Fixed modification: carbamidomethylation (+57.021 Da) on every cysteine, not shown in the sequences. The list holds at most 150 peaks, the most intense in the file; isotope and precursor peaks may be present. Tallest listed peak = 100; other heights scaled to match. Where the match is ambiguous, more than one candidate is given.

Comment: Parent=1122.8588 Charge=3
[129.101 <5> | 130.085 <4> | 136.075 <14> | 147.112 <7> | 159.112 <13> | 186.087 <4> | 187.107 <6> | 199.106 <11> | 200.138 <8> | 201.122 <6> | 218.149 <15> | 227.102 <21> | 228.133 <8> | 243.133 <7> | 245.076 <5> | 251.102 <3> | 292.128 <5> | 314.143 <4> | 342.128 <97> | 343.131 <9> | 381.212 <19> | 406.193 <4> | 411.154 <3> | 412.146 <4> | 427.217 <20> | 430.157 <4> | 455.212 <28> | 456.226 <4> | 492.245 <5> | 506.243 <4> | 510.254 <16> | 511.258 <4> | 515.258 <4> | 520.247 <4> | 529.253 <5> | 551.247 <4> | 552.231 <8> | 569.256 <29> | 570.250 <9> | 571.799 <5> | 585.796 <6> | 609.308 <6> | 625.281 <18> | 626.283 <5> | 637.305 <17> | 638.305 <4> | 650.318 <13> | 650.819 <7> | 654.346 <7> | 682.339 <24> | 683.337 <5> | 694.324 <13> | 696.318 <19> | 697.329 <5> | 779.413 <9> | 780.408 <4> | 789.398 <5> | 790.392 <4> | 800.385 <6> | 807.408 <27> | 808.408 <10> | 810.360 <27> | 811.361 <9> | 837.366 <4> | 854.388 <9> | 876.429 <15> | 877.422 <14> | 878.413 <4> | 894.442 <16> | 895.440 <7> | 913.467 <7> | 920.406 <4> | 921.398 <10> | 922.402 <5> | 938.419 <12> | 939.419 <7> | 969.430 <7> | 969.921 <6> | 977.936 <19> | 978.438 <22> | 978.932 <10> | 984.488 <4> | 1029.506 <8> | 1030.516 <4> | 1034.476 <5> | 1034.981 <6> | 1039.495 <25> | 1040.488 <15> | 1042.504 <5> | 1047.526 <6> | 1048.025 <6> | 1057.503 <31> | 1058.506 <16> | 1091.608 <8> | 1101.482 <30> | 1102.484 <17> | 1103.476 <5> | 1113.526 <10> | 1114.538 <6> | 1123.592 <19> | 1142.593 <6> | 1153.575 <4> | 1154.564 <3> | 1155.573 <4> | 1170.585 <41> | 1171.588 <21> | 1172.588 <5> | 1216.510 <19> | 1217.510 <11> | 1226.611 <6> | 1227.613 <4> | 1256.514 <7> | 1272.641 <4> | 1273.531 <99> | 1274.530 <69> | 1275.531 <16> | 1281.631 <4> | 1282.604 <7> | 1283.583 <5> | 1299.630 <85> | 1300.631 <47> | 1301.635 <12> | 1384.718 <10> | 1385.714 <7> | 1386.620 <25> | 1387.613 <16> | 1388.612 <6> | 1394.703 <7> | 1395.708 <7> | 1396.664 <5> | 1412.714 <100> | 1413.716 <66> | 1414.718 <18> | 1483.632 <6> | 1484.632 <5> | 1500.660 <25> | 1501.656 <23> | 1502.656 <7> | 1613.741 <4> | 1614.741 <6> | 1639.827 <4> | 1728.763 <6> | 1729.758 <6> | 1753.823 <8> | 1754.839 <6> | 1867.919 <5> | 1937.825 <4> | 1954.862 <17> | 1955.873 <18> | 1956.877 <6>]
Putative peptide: SVANQHGLSYIELPEDINLGDYQNADEYAK
Conf.: very high
Alternative assignments: none in contention
PTMs: none
Elemental formula: C147H220N38O53
Calculated mass: 3365.5688 Da
Error: -4.2 ppm
Bonds covered: 24 of 29
Source protein: Uncharacterized solute-binding protein MMP1652 (MMP1652, P61618)
Organism: Methanococcus maripaludis
Assignments: 129.101 (y1-H2O); 130.085 (y1-NH3); 136.075 (imm. Y); 147.112 (y1); 159.112 (a2); 186.087 (int AN); 187.107 (b2); 199.106 (int PE-CO); 200.138 (y2-H2O); 201.122 (y2-NH3); 218.149 (y2); 227.102 (int PE); 228.133 (int IN); 243.133 (int IE); 245.076 (int ED); 251.102 (int SY); 292.128 (int YQ); 314.143 (int ANQ); 342.128 (int PED); 343.131 (int PED isotope); 381.212 (y3); 406.193 (int YIE); 430.157 (int NADE); 455.212 (int LPED); 492.245 (y4-H2O); 510.254 (y4); 511.258 (y4 isotope); 520.247 (b10-H2O++); 529.253 (b10++); 551.247 (y9++); 569.256 (int PEDIN); 585.796 (b11++); 609.308 (a6); 625.281 (y5); 626.283 (y5 isotope); 637.305 (b6); 638.305 (b6 isotope); 650.318 (b12++); 650.819 (b12++ isotope); 682.339 (int PEDINL); 683.337 (int PEDINL isotope); 694.324 (b7); 696.318 (y6); 779.413 (a8); 789.398 (b8-H2O); 807.408 (b8); 808.408 (b8 isotope); 810.360 (y7); 811.361 (y7 isotope); 876.429 (b9-H2O); 894.442 (b9); 895.440 (b9 isotope); 920.406 (y8-H2O); 921.398 (y8-NH3); 922.402 (y8-NH3 isotope); 938.419 (y8); 939.419 (y8 isotope); 977.936 (y17++); 978.438 (y17++ isotope); 978.932 (y17++ 2nd isotope); 1029.506 (a10); 1030.516 (a10 isotope); 1034.476 (y18++); 1034.981 (y18++ isotope); 1039.495 (b10-H2O); 1047.526 (b19++); 1048.025 (b19++ isotope); 1057.503 (b10); 1058.506 (b10 isotope); 1101.482 (y9); 1102.484 (y9 isotope); 1142.593 (a11); 1170.585 (b11); 1171.588 (b11 isotope); 1172.588 (b11 2nd isotope); 1216.510 (y10); 1217.510 (y10 isotope); 1256.514 (y11-NH3); 1273.531 (y11); 1274.530 (y11 isotope); 1275.531 (y11 2nd isotope); 1282.604 (b12-NH3); 1299.630 (b12); 1300.631 (b12 isotope); 1301.635 (b12 2nd isotope); 1384.718 (a13); 1385.714 (a13 isotope); 1386.620 (y12); 1387.613 (y12 isotope); 1388.612 (y12 2nd isotope); 1394.703 (b13-H2O); 1395.708 (b13-H2O isotope); 1412.714 (b13); 1413.716 (b13 isotope); 1414.718 (b13 2nd isotope); 1483.632 (y13-NH3); 1484.632 (y13-NH3 isotope); 1500.660 (y13); 1501.656 (y13 isotope); 1502.656 (y13 2nd isotope); 1613.741 (y14); 1614.741 (y14 isotope); 1728.763 (y15); 1729.758 (y15 isotope); 1753.823 (b16); 1754.839 (b16 isotope); 1937.825 (y17-NH3); 1954.862 (y17); 1955.873 (y17 isotope); 1956.877 (y17 2nd isotope)

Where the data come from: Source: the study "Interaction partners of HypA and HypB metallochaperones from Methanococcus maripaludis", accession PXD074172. The sample was prepared from Methanococcus maripaludis. Digestion of the proteins employed trypsin. Spectra were acquired on Orbitrap Fusion Lumos.